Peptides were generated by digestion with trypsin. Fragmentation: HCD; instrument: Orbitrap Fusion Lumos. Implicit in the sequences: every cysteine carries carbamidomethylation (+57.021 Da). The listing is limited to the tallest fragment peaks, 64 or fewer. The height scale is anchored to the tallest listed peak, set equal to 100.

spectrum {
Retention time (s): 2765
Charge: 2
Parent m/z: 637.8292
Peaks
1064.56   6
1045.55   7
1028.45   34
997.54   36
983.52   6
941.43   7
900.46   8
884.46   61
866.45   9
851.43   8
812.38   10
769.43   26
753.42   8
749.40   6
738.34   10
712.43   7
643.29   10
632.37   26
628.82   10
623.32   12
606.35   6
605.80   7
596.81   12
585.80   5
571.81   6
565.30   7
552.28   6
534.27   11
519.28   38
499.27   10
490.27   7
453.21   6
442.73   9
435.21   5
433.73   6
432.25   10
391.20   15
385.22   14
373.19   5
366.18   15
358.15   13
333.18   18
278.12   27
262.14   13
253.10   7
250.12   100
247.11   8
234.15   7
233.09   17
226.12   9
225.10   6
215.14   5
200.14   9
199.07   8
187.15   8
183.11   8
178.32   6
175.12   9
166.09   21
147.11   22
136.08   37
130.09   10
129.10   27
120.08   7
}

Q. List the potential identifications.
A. NYLDHISVADK (0.99)

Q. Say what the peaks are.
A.
y1	147.11
y2	262.14
y3	333.18
y4	432.25
y5	519.28
y6	632.37
y7	769.43
y7++	385.22
y8	884.46
y8++	442.73
y9	997.54
y9++	499.27
b2	278.12
b3	391.20
b5	643.29
y1-H2O	129.10
y1-NH3	130.09
y8-H2O	866.45
y8-H2O++	433.73
y9-H2O++	490.27
y10-H2O++	571.81
b3-H2O	373.19
a2	250.12
precursor-H2O++	628.82
internal-DH-CO	225.10
internal-DH	253.10
internal-LDH	366.18
internal-DHIS	453.21
imm. Y	136.08

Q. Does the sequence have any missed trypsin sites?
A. There are none.

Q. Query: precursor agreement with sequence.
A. Using the theoretical m/z of 637.8224, one obtains an error of +10.6 ppm.

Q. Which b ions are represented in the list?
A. b2, b3 and b5.

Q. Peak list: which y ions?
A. y1, y2, y3, y4, y5, y6, y7, y8 and y9.